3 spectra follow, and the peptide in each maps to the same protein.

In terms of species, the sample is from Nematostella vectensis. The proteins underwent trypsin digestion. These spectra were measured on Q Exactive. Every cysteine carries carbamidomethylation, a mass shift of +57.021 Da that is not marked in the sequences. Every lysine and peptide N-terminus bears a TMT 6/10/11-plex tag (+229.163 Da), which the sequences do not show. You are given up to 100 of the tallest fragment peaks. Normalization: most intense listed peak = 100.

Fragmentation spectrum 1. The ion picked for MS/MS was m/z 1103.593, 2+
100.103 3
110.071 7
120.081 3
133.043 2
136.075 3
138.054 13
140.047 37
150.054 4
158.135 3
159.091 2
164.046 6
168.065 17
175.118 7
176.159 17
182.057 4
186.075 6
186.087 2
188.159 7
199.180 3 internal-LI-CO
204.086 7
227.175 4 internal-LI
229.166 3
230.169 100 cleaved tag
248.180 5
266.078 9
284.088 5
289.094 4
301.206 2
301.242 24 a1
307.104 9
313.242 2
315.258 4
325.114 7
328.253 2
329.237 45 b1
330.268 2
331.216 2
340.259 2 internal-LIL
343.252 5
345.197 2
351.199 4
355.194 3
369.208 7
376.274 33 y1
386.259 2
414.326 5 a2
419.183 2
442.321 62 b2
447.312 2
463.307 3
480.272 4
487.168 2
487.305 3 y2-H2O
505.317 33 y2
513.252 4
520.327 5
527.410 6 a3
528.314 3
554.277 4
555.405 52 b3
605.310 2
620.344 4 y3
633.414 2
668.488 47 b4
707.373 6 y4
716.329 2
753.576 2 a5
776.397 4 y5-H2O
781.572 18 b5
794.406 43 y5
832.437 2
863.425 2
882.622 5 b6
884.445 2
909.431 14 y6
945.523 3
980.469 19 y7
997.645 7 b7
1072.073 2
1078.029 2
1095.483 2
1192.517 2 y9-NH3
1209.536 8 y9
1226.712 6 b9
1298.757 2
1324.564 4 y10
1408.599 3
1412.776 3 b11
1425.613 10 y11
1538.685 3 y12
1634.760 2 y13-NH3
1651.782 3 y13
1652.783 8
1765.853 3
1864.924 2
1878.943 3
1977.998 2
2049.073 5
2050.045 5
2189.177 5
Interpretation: VLILITDNDAN[Deamidated]SSDEK (0.99)

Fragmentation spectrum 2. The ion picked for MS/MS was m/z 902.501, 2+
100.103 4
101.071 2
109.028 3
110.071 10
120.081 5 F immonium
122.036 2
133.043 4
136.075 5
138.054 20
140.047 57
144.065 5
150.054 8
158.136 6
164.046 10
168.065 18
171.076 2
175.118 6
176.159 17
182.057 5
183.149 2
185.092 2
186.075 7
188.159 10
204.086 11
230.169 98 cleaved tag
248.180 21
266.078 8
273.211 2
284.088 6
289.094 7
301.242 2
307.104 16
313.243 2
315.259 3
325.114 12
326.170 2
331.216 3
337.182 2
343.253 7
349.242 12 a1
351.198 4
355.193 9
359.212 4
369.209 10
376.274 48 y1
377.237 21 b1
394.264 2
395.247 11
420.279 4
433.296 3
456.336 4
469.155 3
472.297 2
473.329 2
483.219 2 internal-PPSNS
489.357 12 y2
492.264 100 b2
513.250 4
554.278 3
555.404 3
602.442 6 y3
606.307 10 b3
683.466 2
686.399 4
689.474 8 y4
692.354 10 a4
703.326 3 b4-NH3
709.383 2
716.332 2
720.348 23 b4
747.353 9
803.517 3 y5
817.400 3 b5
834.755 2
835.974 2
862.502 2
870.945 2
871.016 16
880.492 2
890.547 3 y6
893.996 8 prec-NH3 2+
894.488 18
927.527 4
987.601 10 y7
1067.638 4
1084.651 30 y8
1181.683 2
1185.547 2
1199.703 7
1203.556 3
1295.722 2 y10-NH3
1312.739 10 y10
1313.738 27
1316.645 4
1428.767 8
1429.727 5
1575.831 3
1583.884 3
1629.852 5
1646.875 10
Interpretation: FN[Deamidated]NNPPSNSLLK (0.99)

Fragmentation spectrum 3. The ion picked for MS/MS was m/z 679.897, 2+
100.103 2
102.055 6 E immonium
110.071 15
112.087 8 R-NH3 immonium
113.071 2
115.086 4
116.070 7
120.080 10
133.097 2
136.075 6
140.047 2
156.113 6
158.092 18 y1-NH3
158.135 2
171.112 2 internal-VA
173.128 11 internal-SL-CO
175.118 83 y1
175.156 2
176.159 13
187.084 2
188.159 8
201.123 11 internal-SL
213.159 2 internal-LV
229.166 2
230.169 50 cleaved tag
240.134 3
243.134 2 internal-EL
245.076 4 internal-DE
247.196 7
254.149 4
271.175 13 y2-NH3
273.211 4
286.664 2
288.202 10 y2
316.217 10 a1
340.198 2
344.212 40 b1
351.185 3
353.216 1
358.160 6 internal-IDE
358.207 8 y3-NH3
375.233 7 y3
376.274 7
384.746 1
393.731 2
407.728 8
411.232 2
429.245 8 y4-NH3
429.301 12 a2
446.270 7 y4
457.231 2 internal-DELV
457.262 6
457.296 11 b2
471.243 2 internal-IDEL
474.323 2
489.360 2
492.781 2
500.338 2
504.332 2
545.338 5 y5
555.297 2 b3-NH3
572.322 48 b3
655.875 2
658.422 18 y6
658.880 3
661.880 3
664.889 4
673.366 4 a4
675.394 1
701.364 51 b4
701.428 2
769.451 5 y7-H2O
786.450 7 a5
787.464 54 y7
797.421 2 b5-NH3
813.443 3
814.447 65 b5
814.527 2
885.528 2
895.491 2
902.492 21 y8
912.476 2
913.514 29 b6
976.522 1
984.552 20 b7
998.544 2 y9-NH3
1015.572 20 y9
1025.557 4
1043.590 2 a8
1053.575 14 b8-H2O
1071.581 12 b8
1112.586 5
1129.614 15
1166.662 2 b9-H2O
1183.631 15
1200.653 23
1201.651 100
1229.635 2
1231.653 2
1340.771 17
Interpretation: NIDELVASLR (0.99)

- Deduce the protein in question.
  VWFA domain-containing protein (NEMVEDRAFT_v1g207953, A7S7E3).